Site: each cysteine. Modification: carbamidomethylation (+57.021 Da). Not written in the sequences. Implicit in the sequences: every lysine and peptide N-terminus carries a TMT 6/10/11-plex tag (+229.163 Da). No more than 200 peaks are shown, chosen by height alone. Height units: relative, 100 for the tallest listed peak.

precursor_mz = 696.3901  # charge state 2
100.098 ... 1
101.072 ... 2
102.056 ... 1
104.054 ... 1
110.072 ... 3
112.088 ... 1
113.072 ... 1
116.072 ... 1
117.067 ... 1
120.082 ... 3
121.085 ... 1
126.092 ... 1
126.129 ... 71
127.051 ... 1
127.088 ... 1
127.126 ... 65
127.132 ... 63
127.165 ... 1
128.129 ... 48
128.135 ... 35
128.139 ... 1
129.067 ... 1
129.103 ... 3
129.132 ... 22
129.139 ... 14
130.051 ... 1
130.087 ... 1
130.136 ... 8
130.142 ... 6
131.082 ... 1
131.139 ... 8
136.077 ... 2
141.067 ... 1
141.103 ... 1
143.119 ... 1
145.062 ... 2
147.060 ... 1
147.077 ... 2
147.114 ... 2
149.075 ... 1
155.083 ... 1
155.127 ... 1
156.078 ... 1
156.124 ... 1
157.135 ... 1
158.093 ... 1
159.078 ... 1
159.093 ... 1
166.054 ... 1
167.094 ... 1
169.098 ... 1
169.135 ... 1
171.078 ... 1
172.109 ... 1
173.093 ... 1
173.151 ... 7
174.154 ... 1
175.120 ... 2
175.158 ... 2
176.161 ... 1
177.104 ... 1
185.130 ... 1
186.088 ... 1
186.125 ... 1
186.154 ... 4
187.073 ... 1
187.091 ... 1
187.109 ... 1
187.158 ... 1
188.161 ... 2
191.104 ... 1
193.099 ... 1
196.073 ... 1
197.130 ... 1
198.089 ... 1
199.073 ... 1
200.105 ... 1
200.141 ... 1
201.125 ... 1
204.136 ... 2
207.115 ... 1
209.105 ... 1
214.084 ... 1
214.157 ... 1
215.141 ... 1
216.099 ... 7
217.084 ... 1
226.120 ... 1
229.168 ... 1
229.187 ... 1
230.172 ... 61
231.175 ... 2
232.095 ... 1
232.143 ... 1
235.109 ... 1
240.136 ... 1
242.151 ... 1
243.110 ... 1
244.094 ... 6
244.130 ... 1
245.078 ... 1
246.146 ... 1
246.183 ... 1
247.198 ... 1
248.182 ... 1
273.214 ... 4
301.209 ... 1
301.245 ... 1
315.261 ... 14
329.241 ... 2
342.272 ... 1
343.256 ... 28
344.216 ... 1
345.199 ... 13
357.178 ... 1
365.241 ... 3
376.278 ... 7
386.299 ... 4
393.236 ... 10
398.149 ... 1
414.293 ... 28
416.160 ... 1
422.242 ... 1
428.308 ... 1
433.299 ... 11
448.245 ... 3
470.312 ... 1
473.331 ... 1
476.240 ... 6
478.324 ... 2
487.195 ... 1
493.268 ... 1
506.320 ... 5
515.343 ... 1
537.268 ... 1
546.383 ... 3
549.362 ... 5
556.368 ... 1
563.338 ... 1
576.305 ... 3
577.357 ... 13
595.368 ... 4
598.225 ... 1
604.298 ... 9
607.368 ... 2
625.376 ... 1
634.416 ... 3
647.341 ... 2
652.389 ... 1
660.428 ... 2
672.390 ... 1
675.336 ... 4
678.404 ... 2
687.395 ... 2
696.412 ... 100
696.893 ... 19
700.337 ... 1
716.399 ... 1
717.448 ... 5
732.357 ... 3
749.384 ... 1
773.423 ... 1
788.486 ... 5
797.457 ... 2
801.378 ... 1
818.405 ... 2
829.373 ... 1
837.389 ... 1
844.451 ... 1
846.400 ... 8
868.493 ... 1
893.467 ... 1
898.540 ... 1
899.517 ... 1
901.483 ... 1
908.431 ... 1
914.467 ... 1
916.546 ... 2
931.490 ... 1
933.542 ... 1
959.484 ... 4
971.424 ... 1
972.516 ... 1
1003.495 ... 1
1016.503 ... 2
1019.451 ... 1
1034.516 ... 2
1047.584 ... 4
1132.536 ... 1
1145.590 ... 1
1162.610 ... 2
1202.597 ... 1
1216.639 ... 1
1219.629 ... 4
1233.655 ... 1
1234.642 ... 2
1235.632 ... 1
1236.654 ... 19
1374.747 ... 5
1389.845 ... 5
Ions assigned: 376.278 is y1 | 433.299 is y2 | 546.383 is y3 | 660.428 is y4 | 717.448 is y5 | 788.486 is y6 | 916.546 is y7 | 1047.584 is y8 | 345.199 is b1 | 476.240 is b2 | 604.298 is b3 | 675.336 is b4 | 732.357 is b5 | 846.400 is b6 | 959.484 is b7 | 1016.503 is b8 | 899.517 is y7-NH3 | 829.373 is b6-NH3 | 448.245 is a2 | 576.305 is a3 | 647.341 is a4 | 818.405 is a6 | 931.490 is a7 | 243.110 is int(AGN) | 101.072 is imm Q | 104.054 is imm M | 230.172 is intact tag | 126.129 is tag reporter | 127.126 is tag reporter | 127.132 is tag reporter | 128.129 is tag reporter | 128.135 is tag reporter | 128.139 is tag reporter | 129.132 is tag reporter | 129.139 is tag reporter | 130.136 is tag reporter | 130.142 is tag reporter | 131.139 is tag reporter | 231.175 is intact tag 13C
Leading candidate: DMQAGNIGK, probability 99%
PTMs: only the fixed ones; Protein match: ABC transporter substrate-binding protein (ttg2D, Q0K680); Position in protein: 51-59

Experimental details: The specimen is from Cupriavidus necator H16. Experimental condition: strain: H16; material: cells. Proteins were digested with trypsin. Run on Q Exactive. The software merged each recognised isotope cluster into one peak at charge 1.